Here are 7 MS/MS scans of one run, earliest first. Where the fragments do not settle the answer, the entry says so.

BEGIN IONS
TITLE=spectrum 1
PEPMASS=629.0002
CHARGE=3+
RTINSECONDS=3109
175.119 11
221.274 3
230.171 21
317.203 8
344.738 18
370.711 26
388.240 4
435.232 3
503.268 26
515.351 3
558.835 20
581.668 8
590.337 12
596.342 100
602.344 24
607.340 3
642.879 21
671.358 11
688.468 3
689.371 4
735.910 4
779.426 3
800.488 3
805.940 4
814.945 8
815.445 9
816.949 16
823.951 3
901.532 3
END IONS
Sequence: (tmt)-SADVS(ph)PTTEGVK(tmt)R (probable); (tmt)-SADVSPT(ph)TEGVK(tmt)R (unlikely)
Marked peaks for the leading candidate: 175.119 y1, 688.468 y4, 344.738 y4++, 558.835 y8++, 317.203 b1, 388.240 b2, 503.268 b3, 515.351 y2-NH3, 800.488 y5-NH3, 901.532 y6-NH3, 642.879 y10-H3PO4++, 735.910 y12-H3PO4++, 671.358 b5-H3PO4, 596.342 precursor-H3PO4+++, 230.171 tag ion

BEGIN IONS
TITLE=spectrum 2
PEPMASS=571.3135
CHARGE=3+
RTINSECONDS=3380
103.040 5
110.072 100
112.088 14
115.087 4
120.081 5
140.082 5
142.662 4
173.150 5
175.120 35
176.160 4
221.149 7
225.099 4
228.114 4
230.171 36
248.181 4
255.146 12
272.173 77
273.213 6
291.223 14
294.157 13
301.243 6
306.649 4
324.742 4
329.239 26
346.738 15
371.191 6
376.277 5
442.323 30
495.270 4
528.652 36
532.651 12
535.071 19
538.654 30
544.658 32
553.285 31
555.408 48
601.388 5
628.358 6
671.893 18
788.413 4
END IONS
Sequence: (tmt)-VLLHSPGRPSS(ph)PR (probable); (tmt)-VLLHS(ph)PGRPSSPR (unlikely)
Marked peaks for the leading candidate: 175.120 y1, 272.173 y2, 329.239 b1, 442.323 b2, 555.408 b3, 346.738 b4++, 255.146 y2-NH3, 671.893 b11-H3PO4++, 301.243 a1, 538.654 precursor-H3PO4+++, 225.099 int. HS, 495.270 int. PGRPS, 110.072 H immonium, 112.088 R-NH3 immonium, 230.171 tag ion

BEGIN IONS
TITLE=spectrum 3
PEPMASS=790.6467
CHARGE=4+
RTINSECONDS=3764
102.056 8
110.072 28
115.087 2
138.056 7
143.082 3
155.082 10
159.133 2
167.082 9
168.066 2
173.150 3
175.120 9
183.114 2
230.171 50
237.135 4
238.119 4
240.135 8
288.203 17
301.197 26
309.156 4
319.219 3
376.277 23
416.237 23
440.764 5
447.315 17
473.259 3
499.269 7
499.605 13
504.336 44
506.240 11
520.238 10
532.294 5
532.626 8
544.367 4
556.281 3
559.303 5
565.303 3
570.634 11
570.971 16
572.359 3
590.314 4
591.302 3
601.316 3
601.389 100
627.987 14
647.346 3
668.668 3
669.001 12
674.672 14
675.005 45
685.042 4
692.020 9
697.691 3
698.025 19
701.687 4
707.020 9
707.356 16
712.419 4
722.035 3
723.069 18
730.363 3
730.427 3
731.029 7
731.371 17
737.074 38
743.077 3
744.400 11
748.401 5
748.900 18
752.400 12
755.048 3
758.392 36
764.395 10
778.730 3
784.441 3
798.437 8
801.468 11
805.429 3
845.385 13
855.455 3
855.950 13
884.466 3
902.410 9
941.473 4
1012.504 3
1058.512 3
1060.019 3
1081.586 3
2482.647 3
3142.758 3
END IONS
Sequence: (tmt)-NEY(ph)QGGAFVEIFS(ph)AQGK(tmt)NPGAK(tmt) (probable)
Marked peaks: 376.277 y1, 447.315 y2, 504.336 y3, 601.389 y4, 301.197 y4++, 748.401 y10++, 499.269 y10+++, 473.259 b2, 102.056 E immonium, 230.171 tag ion, 499.605 y10+++ isotope

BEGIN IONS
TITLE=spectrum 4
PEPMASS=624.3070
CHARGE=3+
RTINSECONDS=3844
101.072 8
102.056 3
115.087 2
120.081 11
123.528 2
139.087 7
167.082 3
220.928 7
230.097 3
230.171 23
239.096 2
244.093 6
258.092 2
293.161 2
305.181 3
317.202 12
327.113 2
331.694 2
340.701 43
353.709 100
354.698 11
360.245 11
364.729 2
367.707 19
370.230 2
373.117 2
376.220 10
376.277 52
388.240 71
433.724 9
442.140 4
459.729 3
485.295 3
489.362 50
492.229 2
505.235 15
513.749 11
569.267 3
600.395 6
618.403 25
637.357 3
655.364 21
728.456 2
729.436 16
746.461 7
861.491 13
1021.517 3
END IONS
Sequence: (tmt)-SAPTS(ph)PC(cam)DQELK(tmt) (likely); (tmt)-SAPT(ph)SPC(cam)DQELK(tmt) (unlikely)
Marked peaks for the leading candidate: 376.277 y1, 489.362 y2, 618.403 y3, 746.461 y4, 861.491 y5, 1021.517 y6, 317.202 b1, 388.240 b2, 485.295 b3, 600.395 y3-H2O, 728.456 y4-H2O, 729.436 y4-NH3, 364.729 y4-H2O++, 370.230 b2-H2O, 655.364 b5-H3PO4, 360.245 a2, 230.097 int. PC(cam)-CO, 244.093 int. DQ, 258.092 int. PC(cam), 373.117 int. PC(cam)D, 101.072 Q immonium, 102.056 E immonium, 230.171 tag ion

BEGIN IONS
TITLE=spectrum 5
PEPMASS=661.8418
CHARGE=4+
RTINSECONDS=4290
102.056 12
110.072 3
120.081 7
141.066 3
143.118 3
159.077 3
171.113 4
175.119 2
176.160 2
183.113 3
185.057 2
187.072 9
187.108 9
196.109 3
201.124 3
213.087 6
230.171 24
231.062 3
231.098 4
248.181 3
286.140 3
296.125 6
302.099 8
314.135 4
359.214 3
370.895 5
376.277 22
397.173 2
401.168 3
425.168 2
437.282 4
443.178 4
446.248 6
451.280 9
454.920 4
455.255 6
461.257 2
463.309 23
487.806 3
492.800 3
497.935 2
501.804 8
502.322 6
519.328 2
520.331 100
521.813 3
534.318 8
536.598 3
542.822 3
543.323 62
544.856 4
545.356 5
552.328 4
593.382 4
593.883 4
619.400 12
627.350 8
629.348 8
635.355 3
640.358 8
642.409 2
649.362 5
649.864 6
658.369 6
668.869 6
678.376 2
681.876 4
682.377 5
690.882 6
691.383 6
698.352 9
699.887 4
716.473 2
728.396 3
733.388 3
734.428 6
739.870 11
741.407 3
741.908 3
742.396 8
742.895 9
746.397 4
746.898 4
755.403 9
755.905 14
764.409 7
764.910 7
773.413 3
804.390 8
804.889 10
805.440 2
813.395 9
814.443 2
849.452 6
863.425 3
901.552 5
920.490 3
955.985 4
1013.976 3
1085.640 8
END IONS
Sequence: (tmt)-EK(tmt)GQTT(ph)PDTEVADDVGSK(tmt) (probable); (tmt)-EK(tmt)GQT(ph)TPDTEVADDVGSK(tmt) (unlikely)
Marked peaks for the leading candidate: 376.277 y1, 463.309 y2, 520.331 y3, 619.400 y4, 734.428 y5, 849.452 y6, 920.490 y7, 359.214 b1, 716.473 b2, 901.552 b4, 451.280 b4++, 501.804 b5++, 698.352 b8++, 813.395 b10++, 502.322 y3-H2O, 492.800 b5-H2O++, 1085.640 b6-H3PO4, 543.323 b6-H3PO4++, 649.362 b8-H3PO4++, 699.887 b9-H3PO4++, 739.870 b9-H2O++, 764.409 b10-H3PO4++, 804.390 b10-H2O++, 804.889 b10-NH3++, 143.118 int. VA-CO, 159.077 int. AD-CO, 171.113 int. VA, 187.072 int. AD, 213.087 int. PD, 231.062 int. DD, 231.098 int. TE, 286.140 int. VAD, 296.125 int. PDT-H2O, 302.099 int. ADD, 314.135 int. PDT, 401.168 int. VADD, 443.178 int. PDTE, 102.056 E immonium, 230.171 tag ion, 649.864 b8-H3PO4++ isotope, 764.910 b10-H3PO4++ isotope

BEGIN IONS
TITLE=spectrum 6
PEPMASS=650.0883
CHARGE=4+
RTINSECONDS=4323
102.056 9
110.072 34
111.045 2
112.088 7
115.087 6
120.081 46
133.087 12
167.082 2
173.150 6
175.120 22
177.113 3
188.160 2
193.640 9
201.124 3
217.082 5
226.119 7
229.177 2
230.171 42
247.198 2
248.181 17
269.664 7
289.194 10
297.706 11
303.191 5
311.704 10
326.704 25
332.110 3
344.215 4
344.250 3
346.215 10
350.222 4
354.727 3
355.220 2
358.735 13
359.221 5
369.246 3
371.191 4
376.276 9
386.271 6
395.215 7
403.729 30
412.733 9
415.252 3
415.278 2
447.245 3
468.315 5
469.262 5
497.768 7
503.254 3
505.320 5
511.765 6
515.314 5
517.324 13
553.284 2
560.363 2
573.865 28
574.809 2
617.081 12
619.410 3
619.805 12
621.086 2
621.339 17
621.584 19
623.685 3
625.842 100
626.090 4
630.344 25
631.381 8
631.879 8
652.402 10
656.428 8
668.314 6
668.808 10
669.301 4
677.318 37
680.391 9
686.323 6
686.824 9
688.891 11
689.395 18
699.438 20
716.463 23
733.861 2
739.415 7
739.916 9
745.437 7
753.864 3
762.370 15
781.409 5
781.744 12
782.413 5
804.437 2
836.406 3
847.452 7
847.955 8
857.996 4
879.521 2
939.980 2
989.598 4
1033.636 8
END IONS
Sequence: (tmt)-RVHS(ph)DSETDDIGFIPSK(tmt)R (probable)
Marked peaks: 175.120 y1, 619.410 y3, 716.463 y4, 358.735 y4++, 415.278 y5++, 1033.636 y7, 517.324 y7++, 573.865 y8++, 631.381 y9++, 688.891 y10++, 739.415 y11++, 847.452 y13++, 386.271 b1, 193.640 b1++, 311.704 b3++, 699.438 y4-NH3, 350.222 y4-NH3++, 468.315 b2-NH3, 303.191 b3-NH3++, 346.215 b4-H3PO4++, 403.729 b5-H3PO4++, 447.245 b6-H3PO4++, 511.765 b7-H3PO4++, 619.805 b9-H3PO4++, 677.318 b10-H3PO4++, 733.861 b11-H3PO4++, 762.370 b12-H3PO4++, 332.110 int. DSE, 102.056 E immonium, 110.072 H immonium, 112.088 R-NH3 immonium, 120.081 F immonium, 230.171 tag ion, 631.879 y9++ isotope, 689.395 y10++ isotope, 739.916 y11++ isotope, 847.955 y13++ isotope

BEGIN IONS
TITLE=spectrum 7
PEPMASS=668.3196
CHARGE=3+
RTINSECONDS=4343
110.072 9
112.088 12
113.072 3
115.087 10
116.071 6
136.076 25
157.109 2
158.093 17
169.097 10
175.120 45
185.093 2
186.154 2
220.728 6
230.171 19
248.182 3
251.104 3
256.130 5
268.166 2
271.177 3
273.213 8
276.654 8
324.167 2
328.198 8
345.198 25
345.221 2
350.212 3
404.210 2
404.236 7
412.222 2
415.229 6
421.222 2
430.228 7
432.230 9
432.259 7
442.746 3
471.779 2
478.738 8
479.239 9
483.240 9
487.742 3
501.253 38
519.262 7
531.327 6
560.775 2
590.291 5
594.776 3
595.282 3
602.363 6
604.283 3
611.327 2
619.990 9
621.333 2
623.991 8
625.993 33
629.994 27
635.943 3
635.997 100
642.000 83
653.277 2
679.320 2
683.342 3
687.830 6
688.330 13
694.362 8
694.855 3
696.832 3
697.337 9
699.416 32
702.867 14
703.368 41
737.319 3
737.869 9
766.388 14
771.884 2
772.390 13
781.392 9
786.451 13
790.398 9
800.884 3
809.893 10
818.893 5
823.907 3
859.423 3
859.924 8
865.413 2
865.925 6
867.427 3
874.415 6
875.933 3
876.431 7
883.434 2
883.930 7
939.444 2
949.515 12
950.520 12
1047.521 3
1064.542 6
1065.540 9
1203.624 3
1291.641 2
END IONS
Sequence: (tmt)-DSS(ph)PSRDYSPAVSGLR (probable); (tmt)-DSSPS(ph)RDYSPAVSGLR (unlikely)
Marked peaks for the leading candidate: 175.120 y1, 432.259 y4, 531.327 y5, 602.363 y6, 699.416 y7, 350.212 y7++, 786.451 y8, 949.515 y9, 1064.542 y10, 702.867 y13++, 345.198 b1, 432.230 b2, 157.109 y1-H2O, 158.093 y1-NH3, 271.177 y2-NH3, 328.198 y3-NH3, 415.229 y4-NH3, 1047.521 y10-NH3, 1203.624 y11-NH3, 501.253 b3-H3PO4, 421.222 b6-H3PO4++, 478.738 b7-H3PO4++, 687.830 b11-H3PO4++, 404.236 a2, 256.130 int. SPA, 268.166 int. PAV, 412.222 int. PAVSG, 112.088 R-NH3 immonium, 136.076 Y immonium, 230.171 tag ion, 479.239 b7-H3PO4++ isotope, 950.520 y9 isotope

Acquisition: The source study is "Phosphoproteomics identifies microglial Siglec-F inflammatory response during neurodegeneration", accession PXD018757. The biological source of the sample is Mus musculus. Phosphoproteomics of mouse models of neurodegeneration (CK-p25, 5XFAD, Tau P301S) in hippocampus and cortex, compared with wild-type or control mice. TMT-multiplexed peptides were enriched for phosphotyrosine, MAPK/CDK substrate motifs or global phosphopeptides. Experimental condition: method: TMT labelled, phosphopeptide enrichment, LC-MS/MS. The proteins underwent trypsin digestion. MS2 fragmentation method: HCD.